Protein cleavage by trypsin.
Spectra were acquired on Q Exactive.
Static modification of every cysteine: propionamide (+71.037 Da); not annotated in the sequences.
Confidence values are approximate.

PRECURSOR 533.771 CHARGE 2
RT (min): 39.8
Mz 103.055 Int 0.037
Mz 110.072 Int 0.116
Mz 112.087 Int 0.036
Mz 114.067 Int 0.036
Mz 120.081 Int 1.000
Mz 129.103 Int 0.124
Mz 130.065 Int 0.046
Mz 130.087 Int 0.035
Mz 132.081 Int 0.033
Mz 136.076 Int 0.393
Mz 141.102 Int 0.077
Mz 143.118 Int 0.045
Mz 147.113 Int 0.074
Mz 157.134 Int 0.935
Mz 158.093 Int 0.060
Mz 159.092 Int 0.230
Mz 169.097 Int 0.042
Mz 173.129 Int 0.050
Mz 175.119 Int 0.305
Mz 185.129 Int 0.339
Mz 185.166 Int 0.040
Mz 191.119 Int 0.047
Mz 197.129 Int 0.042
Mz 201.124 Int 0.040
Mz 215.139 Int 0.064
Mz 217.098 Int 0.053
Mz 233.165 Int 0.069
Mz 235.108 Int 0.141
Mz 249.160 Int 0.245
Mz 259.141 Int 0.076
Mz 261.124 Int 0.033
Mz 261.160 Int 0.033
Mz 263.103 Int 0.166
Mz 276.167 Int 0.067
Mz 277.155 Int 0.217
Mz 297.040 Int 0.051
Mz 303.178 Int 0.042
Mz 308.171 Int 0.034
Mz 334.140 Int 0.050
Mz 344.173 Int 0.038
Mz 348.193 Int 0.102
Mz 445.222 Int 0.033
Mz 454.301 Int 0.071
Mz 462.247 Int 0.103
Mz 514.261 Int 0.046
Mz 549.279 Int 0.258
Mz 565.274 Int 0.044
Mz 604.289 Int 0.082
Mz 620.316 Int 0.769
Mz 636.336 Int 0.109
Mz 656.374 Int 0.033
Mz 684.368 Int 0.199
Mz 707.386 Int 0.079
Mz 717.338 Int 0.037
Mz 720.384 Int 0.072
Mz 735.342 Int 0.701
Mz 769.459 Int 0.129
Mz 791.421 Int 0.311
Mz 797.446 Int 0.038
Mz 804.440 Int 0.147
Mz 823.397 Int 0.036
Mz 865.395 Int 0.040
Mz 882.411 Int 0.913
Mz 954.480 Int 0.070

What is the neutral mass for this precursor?
First m/z − 1.00728, then × 2: 1065.527 Da.

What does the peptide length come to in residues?
Its length is 9 residues.

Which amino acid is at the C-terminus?
Arginine, R.

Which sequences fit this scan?
ALFDASWTR (99%)

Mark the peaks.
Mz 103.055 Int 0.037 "?"
Mz 110.072 Int 0.116 "?"
Mz 112.087 Int 0.036 "Imm-R-NH3"
Mz 114.067 Int 0.036 "?"
Mz 120.081 Int 1.000 "Imm-F"
Mz 129.103 Int 0.124 "?"
Mz 130.065 Int 0.046 "?"
Mz 130.087 Int 0.035 "?"
Mz 132.081 Int 0.033 "?"
Mz 136.076 Int 0.393 "?"
Mz 141.102 Int 0.077 "?"
Mz 143.118 Int 0.045 "?"
Mz 147.113 Int 0.074 "?"
Mz 157.134 Int 0.935 "a2"
Mz 158.093 Int 0.060 "y1-NH3"
Mz 159.092 Int 0.230 "Imm-W"
Mz 169.097 Int 0.042 "?"
Mz 173.129 Int 0.050 "?"
Mz 175.119 Int 0.305 "y1"
Mz 185.129 Int 0.339 "b2"
Mz 185.166 Int 0.040 "?"
Mz 191.119 Int 0.047 "?"
Mz 197.129 Int 0.042 "?"
Mz 201.124 Int 0.040 "?"
Mz 215.139 Int 0.064 "?"
Mz 217.098 Int 0.053 "?"
Mz 233.165 Int 0.069 "int(LF-CO)"
Mz 235.108 Int 0.141 "int(FD-CO)"
Mz 249.160 Int 0.245 "?"
Mz 259.141 Int 0.076 "y2-NH3"
Mz 261.124 Int 0.033 "?"
Mz 261.160 Int 0.033 "int(LF)"
Mz 263.103 Int 0.166 "int(FD)"
Mz 276.167 Int 0.067 "y2"
Mz 277.155 Int 0.217 "?"
Mz 297.040 Int 0.051 "?"
Mz 303.178 Int 0.042 "?"
Mz 308.171 Int 0.034 "?"
Mz 334.140 Int 0.050 "int(FDA)"
Mz 344.173 Int 0.038 "?"
Mz 348.193 Int 0.102 "?"
Mz 445.222 Int 0.033 "y3-NH3"
Mz 454.301 Int 0.071 "?"
Mz 462.247 Int 0.103 "y3"
Mz 514.261 Int 0.046 "?"
Mz 549.279 Int 0.258 "y4"
Mz 565.274 Int 0.044 "?"
Mz 604.289 Int 0.082 "?"
Mz 620.316 Int 0.769 "y5"
Mz 636.336 Int 0.109 "?"
Mz 656.374 Int 0.033 "?"
Mz 684.368 Int 0.199 "?"
Mz 707.386 Int 0.079 "?"
Mz 717.338 Int 0.037 "y6-H2O"
Mz 720.384 Int 0.072 "?"
Mz 735.342 Int 0.701 "y6"
Mz 769.459 Int 0.129 "?"
Mz 791.421 Int 0.311 "?"
Mz 797.446 Int 0.038 "?"
Mz 804.440 Int 0.147 "?"
Mz 823.397 Int 0.036 "?"
Mz 865.395 Int 0.040 "?"
Mz 882.411 Int 0.913 "y7"
Mz 954.480 Int 0.070 "?"
Looks chimeric with: LYAVPYWR (2+), giving b2 277.16, b3 348.19, y5 720.38, y6 791.42, y7 954.48